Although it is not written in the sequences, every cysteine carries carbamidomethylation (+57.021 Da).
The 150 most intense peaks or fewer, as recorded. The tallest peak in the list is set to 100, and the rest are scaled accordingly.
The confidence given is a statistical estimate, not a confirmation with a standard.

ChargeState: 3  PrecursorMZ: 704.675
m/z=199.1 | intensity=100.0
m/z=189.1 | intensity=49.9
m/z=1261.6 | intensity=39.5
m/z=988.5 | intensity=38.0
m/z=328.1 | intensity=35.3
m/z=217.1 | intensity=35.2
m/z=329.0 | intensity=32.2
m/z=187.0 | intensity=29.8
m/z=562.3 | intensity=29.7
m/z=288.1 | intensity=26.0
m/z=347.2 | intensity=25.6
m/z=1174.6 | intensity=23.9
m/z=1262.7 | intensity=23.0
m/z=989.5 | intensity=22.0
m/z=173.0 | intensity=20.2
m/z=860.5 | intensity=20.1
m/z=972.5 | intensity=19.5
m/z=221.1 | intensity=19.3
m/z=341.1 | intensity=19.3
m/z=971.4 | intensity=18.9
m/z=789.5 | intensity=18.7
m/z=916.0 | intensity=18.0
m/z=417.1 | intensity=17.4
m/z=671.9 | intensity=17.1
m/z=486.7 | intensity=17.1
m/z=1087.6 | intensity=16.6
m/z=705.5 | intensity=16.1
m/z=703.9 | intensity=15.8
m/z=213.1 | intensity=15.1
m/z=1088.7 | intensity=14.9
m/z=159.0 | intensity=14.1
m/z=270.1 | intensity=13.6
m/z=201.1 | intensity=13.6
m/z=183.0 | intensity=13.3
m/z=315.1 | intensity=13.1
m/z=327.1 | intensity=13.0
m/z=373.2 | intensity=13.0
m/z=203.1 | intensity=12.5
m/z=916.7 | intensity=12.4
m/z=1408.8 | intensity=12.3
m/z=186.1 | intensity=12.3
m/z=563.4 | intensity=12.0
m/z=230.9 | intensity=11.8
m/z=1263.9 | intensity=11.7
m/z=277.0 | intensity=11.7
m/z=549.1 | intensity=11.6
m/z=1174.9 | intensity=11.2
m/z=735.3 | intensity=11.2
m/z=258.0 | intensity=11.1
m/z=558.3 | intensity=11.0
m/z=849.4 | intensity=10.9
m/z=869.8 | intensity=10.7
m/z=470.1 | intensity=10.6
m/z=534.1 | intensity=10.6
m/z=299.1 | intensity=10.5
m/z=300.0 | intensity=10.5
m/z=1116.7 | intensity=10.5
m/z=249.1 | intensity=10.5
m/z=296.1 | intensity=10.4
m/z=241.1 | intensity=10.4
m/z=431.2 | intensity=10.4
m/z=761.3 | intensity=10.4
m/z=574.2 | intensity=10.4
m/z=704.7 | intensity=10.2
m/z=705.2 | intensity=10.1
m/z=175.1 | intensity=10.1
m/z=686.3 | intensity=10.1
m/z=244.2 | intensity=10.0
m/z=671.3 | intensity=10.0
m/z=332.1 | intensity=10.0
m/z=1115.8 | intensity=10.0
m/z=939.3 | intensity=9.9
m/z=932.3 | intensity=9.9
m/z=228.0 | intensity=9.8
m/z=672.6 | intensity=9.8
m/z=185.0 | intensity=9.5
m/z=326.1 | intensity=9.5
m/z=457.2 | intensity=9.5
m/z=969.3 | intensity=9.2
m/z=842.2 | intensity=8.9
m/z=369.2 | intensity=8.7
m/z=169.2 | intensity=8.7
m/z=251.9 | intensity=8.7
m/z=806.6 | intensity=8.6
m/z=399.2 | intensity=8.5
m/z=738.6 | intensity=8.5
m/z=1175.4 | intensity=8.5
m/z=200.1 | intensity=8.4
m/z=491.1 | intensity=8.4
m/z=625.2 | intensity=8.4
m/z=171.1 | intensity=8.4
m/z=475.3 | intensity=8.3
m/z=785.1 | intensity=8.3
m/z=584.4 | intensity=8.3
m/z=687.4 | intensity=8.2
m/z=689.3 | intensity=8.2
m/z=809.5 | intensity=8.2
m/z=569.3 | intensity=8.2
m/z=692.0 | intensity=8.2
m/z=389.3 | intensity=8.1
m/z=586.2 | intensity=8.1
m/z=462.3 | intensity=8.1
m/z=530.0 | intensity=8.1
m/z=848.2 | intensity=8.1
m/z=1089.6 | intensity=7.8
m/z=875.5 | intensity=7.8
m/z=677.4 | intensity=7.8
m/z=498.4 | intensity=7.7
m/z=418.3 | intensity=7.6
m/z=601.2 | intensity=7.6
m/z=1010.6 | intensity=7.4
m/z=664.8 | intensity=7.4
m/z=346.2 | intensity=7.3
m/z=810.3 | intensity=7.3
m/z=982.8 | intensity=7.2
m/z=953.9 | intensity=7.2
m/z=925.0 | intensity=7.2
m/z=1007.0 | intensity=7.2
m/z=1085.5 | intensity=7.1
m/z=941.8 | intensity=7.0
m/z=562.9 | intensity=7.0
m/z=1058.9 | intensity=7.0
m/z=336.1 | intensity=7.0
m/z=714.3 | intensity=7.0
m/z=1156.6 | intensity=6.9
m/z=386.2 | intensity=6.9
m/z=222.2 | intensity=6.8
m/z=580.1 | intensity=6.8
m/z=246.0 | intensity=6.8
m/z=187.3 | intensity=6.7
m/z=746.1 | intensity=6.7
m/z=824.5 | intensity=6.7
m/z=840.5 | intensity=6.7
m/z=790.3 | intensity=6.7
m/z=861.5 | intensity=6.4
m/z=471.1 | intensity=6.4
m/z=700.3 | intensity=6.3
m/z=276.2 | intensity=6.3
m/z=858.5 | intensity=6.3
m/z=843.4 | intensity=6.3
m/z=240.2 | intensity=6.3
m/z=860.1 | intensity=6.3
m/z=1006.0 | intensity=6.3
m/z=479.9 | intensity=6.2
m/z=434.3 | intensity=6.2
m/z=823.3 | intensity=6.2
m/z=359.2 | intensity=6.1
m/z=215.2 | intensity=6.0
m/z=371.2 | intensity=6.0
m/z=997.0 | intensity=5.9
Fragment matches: 189.1 a2, 199.1 b2-H2O, 217.1 b2, 276.2 y2, 328.1 b3-H2O, 346.2 b3, 347.2 y3, 399.2 b4-H2O, 417.1 b4, 475.3 y4, 562.3 y5, 562.9 b11^2, 686.3 b7-H2O, 789.5 y7, 860.5 y8, 861.5 y8 iso1, 988.5 y9, 989.5 y9 iso1, 1087.6 y10, 1156.6 y11-H2O, 1174.6 y11, 1261.6 y12, 1262.7 y12 iso1, 1408.8 y13
Putative peptide: DTEAGETFSSVQANLSKAEK, probability 0.99
PTMs: none | Molecular formula: C88H142N24O36 | Explained intensity: 31% | Cleavages seen: 14 of 19 | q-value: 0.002 | From protein: Replication factor C subunit 1 (RFC1, P35251) | Measured neutral mass: 2111.003 Da

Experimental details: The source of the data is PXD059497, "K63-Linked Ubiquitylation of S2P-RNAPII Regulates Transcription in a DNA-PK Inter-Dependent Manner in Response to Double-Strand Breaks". The origin of the sample is Homo sapiens. Conditions of this sample: strain: U2OS; material: cell lysate immunoprecipitate; treatment: neocarzinostatin; time: 30 min; antibody: S2P-RNAPII; extract: immunoprecipitation, on-bead digestion. Protein digestion was performed with trypsin. The peptide ions were fragmented by HCD; the mass spectrometer was Orbitrap Fusion Lumos. Expect fragment mass errors of up to 0.5 m/z.